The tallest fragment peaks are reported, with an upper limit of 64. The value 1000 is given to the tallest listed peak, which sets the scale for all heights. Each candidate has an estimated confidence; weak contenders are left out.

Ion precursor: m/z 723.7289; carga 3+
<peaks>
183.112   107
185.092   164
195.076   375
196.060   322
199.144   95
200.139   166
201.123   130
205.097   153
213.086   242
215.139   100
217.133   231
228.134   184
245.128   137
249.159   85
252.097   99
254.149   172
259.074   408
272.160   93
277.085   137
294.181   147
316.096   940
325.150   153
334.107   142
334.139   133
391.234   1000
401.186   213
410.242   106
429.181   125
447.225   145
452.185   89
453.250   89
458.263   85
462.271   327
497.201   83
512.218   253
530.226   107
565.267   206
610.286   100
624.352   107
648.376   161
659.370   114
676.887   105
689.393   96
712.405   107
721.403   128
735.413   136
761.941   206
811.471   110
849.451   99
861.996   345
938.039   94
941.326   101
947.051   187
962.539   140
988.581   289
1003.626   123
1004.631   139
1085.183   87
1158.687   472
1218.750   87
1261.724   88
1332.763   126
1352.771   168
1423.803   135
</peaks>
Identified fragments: {"y3": 391.234, "b3-H2O": 316.096, "y11": 1158.687, "b2-H2O": 259.074, "y17 2+": 861.996, "y4": 462.271, "y9": 988.581, "b2-CH4SO": 213.086, "internal PF-CO": 217.133, "y15 2+": 761.941, "y19 2+": 947.051, "internal LN": 228.134, "internal GLT-H2O": 254.149, "y13": 1352.771, "internal LN-CO": 200.139, "y12 2+": 648.376, "y2": 294.181, "b3": 334.107, "internal PF": 245.128, "b2": 277.085, "y14": 1423.803, "internal TV": 201.123, "b4-H2O": 429.181, "y16 2+": 811.471, "b5-H2O": 530.226, "internal TV-H2O": 183.112, "y14 2+": 712.405, "y13 2+": 676.887, "internal LT": 215.139, "y6": 689.393, "internal VV": 199.144, "y19-H2O 2+": 938.039, "internal GLT": 272.160}
Possible peptides:
- EM[Oxidation]GLTVVAGHGLSVLNIAPFK [99%]
Formula: C98H161N25O28S
Calculated mass: 2168.1664 Da
Error: -0.7 ppm
Intensity explained: 63%
Bonds covered: 14 of 20
Source protein: Pyridoxine 5'-phosphate synthase (pdxJ, Q8KFJ5)

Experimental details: The sample derives from Chlorobaculum tepidum TLS. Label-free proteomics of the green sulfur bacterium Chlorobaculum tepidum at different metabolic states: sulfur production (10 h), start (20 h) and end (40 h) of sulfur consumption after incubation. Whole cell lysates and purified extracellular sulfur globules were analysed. Experimental condition: material: whole cell lysate; time: 20 hours post incubation. The digesting enzyme was trypsin. Dissociation method: HCD.